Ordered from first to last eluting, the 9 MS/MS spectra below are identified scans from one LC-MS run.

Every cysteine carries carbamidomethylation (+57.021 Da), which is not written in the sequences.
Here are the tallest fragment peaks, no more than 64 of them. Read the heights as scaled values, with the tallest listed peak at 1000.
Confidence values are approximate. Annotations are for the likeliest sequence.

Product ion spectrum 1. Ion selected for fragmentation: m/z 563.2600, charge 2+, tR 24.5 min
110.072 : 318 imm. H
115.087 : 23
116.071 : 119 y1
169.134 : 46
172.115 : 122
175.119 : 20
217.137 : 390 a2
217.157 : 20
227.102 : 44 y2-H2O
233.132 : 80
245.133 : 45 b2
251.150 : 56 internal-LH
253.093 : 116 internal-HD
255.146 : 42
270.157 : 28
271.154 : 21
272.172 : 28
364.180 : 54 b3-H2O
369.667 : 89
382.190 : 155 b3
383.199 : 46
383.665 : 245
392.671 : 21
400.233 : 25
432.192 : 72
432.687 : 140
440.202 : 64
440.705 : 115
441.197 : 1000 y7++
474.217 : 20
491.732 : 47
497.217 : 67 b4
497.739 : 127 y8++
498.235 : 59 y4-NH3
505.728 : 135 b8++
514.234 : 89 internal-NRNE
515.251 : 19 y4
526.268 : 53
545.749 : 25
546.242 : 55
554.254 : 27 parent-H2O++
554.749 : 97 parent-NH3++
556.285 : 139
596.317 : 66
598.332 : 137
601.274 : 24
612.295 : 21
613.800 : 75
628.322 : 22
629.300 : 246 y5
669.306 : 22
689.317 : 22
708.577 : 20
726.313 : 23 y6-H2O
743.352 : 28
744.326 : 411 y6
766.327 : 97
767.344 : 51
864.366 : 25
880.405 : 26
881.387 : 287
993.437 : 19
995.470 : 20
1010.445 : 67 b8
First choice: MLHDNRNEP, 0.99

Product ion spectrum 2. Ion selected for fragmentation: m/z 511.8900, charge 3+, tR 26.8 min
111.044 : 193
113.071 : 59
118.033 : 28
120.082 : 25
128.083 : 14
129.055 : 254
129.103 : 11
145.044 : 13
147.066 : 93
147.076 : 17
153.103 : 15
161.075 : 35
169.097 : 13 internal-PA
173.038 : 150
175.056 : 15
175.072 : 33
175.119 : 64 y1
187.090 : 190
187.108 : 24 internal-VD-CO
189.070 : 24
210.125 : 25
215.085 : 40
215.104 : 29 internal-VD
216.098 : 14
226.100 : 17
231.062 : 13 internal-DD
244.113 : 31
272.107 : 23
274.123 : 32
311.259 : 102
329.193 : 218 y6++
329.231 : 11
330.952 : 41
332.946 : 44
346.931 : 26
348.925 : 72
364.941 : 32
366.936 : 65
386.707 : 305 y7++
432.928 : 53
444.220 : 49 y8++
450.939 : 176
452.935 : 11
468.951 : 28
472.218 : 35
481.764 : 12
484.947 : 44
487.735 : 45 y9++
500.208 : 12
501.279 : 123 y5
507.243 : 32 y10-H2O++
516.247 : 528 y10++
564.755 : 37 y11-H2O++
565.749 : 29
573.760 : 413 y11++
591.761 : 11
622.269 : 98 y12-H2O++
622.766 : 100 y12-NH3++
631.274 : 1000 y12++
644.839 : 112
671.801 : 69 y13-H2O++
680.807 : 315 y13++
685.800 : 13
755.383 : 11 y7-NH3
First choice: (ac)-MVDDGSDDRPAGTR, 0.99

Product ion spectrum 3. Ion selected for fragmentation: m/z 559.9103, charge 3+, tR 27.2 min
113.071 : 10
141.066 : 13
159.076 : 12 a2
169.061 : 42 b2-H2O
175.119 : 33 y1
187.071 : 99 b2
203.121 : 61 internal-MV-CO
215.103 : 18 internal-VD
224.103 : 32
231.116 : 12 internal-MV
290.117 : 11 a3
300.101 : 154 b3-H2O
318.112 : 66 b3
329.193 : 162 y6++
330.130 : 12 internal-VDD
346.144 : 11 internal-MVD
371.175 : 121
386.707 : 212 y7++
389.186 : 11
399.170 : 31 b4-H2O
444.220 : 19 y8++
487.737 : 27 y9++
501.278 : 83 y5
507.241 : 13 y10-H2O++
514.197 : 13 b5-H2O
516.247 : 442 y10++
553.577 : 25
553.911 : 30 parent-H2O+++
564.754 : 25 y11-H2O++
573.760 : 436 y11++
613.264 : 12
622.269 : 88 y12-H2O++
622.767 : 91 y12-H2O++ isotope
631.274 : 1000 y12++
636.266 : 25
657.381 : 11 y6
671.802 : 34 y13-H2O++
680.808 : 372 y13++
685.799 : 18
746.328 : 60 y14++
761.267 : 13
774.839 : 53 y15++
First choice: Q(deam)GMVDDGSDDRPAGTR, 0.99

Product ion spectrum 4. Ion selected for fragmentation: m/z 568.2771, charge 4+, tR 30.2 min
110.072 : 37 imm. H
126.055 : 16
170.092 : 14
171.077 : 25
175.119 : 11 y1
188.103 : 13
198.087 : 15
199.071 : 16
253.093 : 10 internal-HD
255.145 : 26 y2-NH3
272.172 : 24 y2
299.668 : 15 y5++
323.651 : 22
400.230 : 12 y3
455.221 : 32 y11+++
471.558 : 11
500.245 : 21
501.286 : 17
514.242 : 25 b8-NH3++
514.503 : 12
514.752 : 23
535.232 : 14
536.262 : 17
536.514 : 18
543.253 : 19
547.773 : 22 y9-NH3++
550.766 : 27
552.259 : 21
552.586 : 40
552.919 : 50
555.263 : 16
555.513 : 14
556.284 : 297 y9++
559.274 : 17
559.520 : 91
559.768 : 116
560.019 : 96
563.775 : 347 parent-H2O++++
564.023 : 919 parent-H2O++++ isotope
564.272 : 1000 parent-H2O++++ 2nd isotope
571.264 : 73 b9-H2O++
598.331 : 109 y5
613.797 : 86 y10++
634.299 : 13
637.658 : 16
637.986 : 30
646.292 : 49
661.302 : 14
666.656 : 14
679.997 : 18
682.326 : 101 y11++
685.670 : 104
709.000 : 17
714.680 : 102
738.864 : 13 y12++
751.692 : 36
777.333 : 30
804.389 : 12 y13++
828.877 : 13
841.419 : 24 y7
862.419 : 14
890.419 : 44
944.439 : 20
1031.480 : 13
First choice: (ac)-SDVYRMLHDNRNEPTQPR, 0.90

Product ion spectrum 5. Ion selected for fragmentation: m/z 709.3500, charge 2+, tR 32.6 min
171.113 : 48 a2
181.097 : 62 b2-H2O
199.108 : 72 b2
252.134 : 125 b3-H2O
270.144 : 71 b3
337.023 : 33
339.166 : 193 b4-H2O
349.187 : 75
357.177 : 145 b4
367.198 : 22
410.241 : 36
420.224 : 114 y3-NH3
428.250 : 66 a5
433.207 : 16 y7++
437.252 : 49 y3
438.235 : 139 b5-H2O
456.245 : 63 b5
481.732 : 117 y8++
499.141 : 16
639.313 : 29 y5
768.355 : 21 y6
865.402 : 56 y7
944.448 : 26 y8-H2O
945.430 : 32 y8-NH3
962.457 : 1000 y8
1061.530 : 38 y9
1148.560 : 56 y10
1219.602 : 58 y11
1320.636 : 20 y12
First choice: PTASVPPESDVYR, 0.99

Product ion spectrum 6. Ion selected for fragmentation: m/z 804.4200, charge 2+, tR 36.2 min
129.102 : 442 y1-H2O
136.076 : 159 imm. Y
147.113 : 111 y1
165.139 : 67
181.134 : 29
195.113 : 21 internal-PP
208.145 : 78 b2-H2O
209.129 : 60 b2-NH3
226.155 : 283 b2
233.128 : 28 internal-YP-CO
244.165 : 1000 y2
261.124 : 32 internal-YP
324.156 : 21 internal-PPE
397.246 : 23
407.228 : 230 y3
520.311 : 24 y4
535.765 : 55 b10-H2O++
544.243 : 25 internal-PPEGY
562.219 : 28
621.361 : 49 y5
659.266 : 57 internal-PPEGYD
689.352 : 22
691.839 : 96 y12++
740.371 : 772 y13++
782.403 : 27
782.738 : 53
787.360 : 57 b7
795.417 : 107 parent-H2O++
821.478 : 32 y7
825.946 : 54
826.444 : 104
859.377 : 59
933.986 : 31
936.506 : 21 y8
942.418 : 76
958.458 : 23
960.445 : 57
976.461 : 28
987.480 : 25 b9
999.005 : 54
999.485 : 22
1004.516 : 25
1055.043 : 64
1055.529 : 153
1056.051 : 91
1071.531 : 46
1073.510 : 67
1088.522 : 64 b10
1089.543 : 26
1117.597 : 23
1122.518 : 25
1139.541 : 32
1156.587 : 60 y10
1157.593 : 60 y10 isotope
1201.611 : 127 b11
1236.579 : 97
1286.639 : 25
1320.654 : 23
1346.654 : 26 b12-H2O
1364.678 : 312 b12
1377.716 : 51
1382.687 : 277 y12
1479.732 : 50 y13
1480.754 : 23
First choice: KPPEGYDTVTLYPK, 0.99

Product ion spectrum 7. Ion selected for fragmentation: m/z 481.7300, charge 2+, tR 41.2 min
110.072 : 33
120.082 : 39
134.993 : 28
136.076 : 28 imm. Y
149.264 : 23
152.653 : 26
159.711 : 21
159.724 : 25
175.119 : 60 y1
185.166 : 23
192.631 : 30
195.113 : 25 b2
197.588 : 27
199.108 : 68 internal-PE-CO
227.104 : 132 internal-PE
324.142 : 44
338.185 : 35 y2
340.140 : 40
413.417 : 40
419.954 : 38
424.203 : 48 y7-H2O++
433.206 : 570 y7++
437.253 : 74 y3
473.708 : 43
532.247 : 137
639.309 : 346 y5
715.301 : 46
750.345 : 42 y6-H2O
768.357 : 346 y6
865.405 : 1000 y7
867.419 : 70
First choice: PPESDVYR, 0.99

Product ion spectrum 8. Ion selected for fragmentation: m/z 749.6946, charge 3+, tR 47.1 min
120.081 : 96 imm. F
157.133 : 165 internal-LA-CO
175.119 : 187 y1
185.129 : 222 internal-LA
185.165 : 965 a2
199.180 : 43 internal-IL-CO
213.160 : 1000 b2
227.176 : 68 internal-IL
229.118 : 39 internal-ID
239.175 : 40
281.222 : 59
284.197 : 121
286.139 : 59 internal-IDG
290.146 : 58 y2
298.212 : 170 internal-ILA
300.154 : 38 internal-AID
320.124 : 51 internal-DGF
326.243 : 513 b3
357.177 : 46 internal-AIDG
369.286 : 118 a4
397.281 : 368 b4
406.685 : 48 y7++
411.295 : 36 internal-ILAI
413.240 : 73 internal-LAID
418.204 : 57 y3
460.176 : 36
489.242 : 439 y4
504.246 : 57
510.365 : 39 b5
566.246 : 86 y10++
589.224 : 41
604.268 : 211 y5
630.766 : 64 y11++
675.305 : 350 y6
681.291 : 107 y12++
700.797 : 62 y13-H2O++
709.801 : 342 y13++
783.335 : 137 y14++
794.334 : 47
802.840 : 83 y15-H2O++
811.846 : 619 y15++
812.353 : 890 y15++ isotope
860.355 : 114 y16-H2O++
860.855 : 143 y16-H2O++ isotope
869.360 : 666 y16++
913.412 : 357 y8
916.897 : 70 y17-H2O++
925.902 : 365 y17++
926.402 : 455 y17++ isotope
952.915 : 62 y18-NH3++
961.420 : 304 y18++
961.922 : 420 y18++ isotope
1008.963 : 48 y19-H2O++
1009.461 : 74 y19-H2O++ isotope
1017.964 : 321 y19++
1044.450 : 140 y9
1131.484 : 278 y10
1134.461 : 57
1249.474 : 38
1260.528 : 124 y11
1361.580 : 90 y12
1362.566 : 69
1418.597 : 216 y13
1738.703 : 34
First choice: VILAIDGFGTESMTHADAQDR, 0.99

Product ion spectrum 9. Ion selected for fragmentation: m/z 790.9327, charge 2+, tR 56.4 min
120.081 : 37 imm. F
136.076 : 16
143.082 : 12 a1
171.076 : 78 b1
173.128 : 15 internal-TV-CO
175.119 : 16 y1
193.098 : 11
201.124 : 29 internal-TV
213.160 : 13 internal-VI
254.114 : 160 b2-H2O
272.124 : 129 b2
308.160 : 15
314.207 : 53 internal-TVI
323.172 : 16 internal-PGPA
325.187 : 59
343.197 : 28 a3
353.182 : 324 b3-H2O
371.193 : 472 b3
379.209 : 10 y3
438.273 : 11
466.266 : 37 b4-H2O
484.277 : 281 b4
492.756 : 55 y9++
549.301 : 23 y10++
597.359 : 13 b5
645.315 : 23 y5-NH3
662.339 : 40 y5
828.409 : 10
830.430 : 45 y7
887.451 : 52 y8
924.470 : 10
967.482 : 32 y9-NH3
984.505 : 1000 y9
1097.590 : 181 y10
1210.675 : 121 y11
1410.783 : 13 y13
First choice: (ac)-QTVILPGPAPWGFR, 0.99

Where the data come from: Source species: Homo sapiens. Precursors were fragmented using HCD.